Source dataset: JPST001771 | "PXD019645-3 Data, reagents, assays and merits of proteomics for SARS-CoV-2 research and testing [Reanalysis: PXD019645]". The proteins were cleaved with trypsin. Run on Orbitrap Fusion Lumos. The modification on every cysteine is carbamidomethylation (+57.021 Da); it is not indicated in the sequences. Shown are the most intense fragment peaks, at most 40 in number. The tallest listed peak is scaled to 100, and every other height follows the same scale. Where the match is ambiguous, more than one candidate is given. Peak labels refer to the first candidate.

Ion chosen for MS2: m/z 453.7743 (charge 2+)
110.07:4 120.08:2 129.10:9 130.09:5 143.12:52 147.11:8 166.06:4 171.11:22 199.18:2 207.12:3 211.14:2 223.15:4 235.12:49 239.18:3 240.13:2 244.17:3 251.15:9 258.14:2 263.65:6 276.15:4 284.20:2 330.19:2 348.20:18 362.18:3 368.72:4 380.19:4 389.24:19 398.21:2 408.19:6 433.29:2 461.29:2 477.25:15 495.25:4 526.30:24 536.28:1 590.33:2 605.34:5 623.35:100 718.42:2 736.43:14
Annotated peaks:
imm. H: 110.07
y1-H2O: 129.10
y1-NH3: 130.09
a2: 143.12
y1: 147.11
b2: 171.11
int(PH-CO): 207.12
int(LP): 211.14
int(HI-CO): 223.15
int(PH): 235.12
int(HI): 251.15
y2-H2O: 258.14
y4++: 263.65
y2: 276.15
b3: 284.20
int(LPH): 348.20
int(HIE-H2O): 362.18
y6++: 368.72
int(HIE): 380.19
y3: 389.24
int(LLPH): 461.29
int(PHIE): 477.25
y4: 526.30
y5-H2O: 605.34
y5: 623.35
y6-H2O: 718.42
y6: 736.43
Putative peptide: GLLPHIEK, probability 0.99
Elemental formula: C42H71N11O11 | Calculated monoisotopic mass: 905.5335 Da | Precursor error: +0.7 ppm | Bond coverage: 6 of 7 | Order not fixed by the main ion series: G1-L2